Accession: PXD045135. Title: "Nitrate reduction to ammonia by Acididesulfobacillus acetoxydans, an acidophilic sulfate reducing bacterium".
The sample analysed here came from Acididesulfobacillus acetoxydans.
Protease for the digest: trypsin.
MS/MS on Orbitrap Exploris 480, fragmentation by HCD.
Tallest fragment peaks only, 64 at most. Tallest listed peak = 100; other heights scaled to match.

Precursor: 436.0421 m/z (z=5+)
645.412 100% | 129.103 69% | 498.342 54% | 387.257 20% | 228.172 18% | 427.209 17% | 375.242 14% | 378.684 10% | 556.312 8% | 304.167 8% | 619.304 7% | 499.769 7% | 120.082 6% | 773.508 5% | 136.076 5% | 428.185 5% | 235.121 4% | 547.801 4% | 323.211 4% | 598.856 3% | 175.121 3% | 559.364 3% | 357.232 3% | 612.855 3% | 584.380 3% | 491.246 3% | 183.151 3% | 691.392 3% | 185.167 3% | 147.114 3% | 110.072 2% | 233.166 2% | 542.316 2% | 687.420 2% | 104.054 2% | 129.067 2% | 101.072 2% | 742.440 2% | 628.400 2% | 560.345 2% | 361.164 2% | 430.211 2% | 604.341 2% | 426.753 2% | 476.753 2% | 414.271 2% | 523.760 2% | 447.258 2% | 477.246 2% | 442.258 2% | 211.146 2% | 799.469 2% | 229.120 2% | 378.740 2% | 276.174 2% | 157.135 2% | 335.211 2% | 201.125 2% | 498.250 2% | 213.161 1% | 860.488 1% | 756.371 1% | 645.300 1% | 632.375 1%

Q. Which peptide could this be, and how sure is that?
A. AGLRKEEVDLLVPHQANMR
Estimated probability: 0.99

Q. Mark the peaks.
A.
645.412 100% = none | 129.103 69% = none | 498.342 54% = none | 387.257 20% = none | 228.172 18% = none | 427.209 17% = y7++ | 375.242 14% = none | 378.684 10% = y6++ | 556.312 8% = b10++ | 304.167 8% = none | 619.304 7% = y5 | 499.769 7% = b9++ | 120.082 6% = none | 773.508 5% = none | 136.076 5% = none | 428.185 5% = none | 235.121 4% = none | 547.801 4% = b10-NH3++ | 323.211 4% = none | 598.856 3% = none | 175.121 3% = y1 | 559.364 3% = none | 357.232 3% = none | 612.855 3% = b11++ | 584.380 3% = none | 491.246 3% = y4 | 183.151 3% = none | 691.392 3% = none | 185.167 3% = none | 147.114 3% = none | 110.072 2% = immonium H | 233.166 2% = none | 542.316 2% = none | 687.420 2% = none | 104.054 2% = immonium M | 129.067 2% = b2 | 101.072 2% = a2 | 742.440 2% = none | 628.400 2% = none | 560.345 2% = none | 361.164 2% = none | 430.211 2% = none | 604.341 2% = b11-NH3++ | 426.753 2% = none | 476.753 2% = y8++ | 414.271 2% = none | 523.760 2% = none | 447.258 2% = none | 477.246 2% = none | 442.258 2% = b8++ | 211.146 2% = none | 799.469 2% = none | 229.120 2% = none | 378.740 2% = none | 276.174 2% = none | 157.135 2% = none | 335.211 2% = none | 201.125 2% = none | 498.250 2% = none | 213.161 1% = none | 860.488 1% = none | 756.371 1% = y6 | 645.300 1% = none | 632.375 1% = none
Another precursor seems to contribute: VKFPLIR [z=2] - b2 228.17, b3 375.24, y4 498.34, y5 645.41, y6 773.51